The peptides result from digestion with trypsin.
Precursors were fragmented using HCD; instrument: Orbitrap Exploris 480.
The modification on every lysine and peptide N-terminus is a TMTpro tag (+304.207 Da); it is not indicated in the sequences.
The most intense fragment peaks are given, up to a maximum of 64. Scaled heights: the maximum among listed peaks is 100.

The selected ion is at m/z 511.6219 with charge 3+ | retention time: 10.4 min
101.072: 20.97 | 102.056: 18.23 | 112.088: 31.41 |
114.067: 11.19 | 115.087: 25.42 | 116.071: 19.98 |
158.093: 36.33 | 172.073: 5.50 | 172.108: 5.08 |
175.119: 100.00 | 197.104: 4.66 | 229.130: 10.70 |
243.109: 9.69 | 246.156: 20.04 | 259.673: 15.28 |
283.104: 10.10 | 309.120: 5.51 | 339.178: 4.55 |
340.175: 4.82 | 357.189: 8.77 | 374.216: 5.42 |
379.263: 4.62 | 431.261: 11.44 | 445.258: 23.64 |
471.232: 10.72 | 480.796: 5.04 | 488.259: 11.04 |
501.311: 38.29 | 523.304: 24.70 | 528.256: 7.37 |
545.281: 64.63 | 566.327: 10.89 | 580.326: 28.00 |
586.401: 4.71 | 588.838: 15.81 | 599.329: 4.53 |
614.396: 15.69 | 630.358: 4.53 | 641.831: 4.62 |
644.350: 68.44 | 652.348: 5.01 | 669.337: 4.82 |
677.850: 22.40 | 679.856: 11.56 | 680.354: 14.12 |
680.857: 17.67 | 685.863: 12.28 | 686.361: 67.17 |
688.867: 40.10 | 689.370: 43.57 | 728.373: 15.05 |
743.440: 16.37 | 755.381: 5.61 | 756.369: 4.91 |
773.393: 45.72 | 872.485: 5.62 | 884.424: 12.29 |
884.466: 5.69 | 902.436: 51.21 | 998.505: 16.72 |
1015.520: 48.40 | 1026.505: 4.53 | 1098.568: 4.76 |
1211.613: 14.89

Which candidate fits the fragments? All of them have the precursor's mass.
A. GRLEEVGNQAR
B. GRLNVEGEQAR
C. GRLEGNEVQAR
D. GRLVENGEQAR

Chosen: A (GRLEEVGNQAR). Matched b and y ions per candidate: 13 for A, 8 for B, 9 for C and 8 for D.

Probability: 99%
Assigned peaks: 101.072 is imm(Q), 102.056 is imm(E), 112.088 is imm(R-NH3), 158.093 is y1-NH3, 172.073 is internal GN, 175.119 is y1, 229.130 is y2-NH3, 243.109 is internal NQ, 246.156 is y2, 259.673 is b2 2+, 339.178 is y9 3+, 357.189 is y3-NH3, 374.216 is y3, 445.258 is b5 2+, 471.232 is y4-NH3, 488.259 is y4, 501.311 is b2-NH3, 523.304 is b7 2+, 528.256 is y5-NH3, 545.281 is y5, 580.326 is b8 2+, 614.396 is b3-NH3, 644.350 is y6, 743.440 is b4-NH3, 755.381 is y7-H2O, 756.369 is y7-NH3, 773.393 is y7, 872.485 is b5-NH3, 884.424 is y8-H2O, 902.436 is y8, 1015.520 is y9